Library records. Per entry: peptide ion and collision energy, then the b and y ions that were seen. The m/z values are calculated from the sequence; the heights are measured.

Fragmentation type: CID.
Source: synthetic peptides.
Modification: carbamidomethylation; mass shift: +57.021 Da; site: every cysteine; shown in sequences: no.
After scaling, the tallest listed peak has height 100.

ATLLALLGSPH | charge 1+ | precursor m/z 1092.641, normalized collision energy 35
340.162,7% "y3"
397.183,31% "y4"
399.260,7% "b4"
470.297,22% "b5"
510.267,53% "y5"
583.381,78% "b6"
623.351,56% "y6"
694.388,33% "y7"
696.465,51% "b7"
753.487,38% "b8"
807.472,18% "y8"
840.519,100% "b9"
920.556,13% "y9"
937.572,11% "b10"

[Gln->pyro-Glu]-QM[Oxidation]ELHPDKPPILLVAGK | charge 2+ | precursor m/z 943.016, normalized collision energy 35
275.171,1% "y3"
374.240,3% "y4"
388.117,5% "b3"
487.324,3% "y5"
501.201,2% "b4"
575.863,2% "y11²⁺"
586.774,1% "b10²⁺"
600.408,3% "y6"
624.390,4% "y12²⁺"
638.260,39% "b5"
692.919,12% "y13²⁺"
699.858,2% "b12²⁺"
713.492,2% "y7"
735.313,4% "b6"
749.461,10% "y14²⁺"
756.400,5% "b13²⁺"
805.934,16% "b14²⁺"
810.545,2% "y8"
813.983,3% "y15²⁺"
841.453,13% "b15²⁺"
850.340,17% "b7"
869.963,4% "b16²⁺"
907.598,28% "y9"
978.435,10% "b8"
1035.693,26% "y10"
1150.719,4% "y11"
1247.772,100% "y12"
1285.625,3% "b11"
1384.831,3% "y13"
1398.709,3% "b12"
1511.793,4% "b13"
1610.861,4% "b14"
1681.898,1% "b15"

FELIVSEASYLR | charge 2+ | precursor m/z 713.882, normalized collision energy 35
277.118,23% "b2"
288.203,8% "y2"
390.202,45% "b3"
451.266,32% "y3"
503.286,30% "b4"
538.298,34% "y4"
575.827,10% "y10²⁺"
602.355,44% "b5"
609.336,33% "y5"
640.348,5% "y11²⁺"
689.387,15% "b6"
738.378,23% "y6"
818.429,12% "b7"
825.410,98% "y7"
889.467,20% "b8"
924.479,100% "y8"
976.499,16% "b9"
1037.563,31% "y9"
1139.562,5% "b10"
1150.647,29% "y10"
1252.646,12% "b11"
1279.689,3% "y11"

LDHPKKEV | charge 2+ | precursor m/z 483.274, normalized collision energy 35
229.118,13% "b2"
360.214,19% "b6²⁺"
366.177,12% "b3"
369.219,100% "y6²⁺"
375.224,6% "y3"
424.735,50% "b7²⁺"
426.732,13% "y7²⁺"
591.325,4% "b5"
600.372,27% "y5"
719.420,10% "b6"
737.430,4% "y6"

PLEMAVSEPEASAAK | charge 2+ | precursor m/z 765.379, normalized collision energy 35
340.187,19% "b3"
376.219,3% "y4"
447.256,3% "y5"
471.227,12% "b4"
542.264,29% "b5"
641.333,41% "b6"
660.311,1% "y13²⁺"
673.352,51% "y7"
728.365,12% "b7"
802.394,27% "y8"
857.407,14% "b8"
889.426,100% "y9"
988.495,54% "y10"
1059.532,28% "y11"
1083.503,1% "b10"
1154.540,2% "b11"
1190.572,17% "y12"
1241.572,1% "b12"
1312.609,1% "b13"
1319.615,14% "y13"
1383.646,2% "b14"